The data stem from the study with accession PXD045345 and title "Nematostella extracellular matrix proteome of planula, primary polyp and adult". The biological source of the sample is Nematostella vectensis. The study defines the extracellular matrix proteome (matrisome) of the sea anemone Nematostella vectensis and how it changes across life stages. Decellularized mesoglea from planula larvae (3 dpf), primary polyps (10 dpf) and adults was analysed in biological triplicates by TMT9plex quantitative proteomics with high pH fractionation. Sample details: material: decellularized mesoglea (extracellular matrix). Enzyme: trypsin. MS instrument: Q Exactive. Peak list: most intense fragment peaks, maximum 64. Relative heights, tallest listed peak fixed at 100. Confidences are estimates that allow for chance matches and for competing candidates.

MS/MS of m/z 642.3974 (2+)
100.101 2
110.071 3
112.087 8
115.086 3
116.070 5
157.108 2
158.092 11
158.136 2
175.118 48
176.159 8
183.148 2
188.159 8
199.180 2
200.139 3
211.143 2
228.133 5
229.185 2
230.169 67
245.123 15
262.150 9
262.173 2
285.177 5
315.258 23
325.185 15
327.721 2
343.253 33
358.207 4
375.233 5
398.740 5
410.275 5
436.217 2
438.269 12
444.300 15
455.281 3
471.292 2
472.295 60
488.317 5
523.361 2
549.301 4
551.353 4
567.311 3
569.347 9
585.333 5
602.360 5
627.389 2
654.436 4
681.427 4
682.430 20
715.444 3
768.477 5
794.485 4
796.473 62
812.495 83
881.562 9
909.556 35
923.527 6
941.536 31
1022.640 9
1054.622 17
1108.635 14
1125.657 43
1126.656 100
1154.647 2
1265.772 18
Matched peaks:
175.12	y1+
262.15	y2+
375.23	y3+
488.32	y4+
602.36	y5+
715.44	y6+
812.50	y7+
941.54	y8+
343.25	b1+
472.30	b2+
569.35	b3+
682.43	b4+
796.47	b5+
909.56	b6+
1022.64	b7+
157.11	y1-H2O+
158.09	y1-NH3+
245.12	y2-NH3+
358.21	y3-NH3+
471.29	y4-NH3+
585.33	y5-NH3+
794.49	y7-H2O+
923.53	y8-H2O+
315.26	a1+
444.30	a2+
654.44	a4+
768.48	a5+
881.56	a6+
183.15	internal PL-CO
200.14	internal LN-CO
211.14	internal PL
228.13	internal LN
325.19	internal PLN
438.27	internal PLNL
551.35	internal PLNLI
112.09	imm(R-NH3)
230.17	whole tag
Potential peptides:
1) (tmt)-LEPLNLISR - very strong, 99%
Modified residues: a TMT 6/10/11-plex tag on the N-terminus; Elemental formula: C55[13C]4H103N14[15N]O16; Explained intensity: 71%; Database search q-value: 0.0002; From protein: C2 domain-containing protein (NEMVEDRAFT_v1g98802, A7RZG6); Protein's organism: Nematostella vectensis; Neutral mass: 1282.780 Da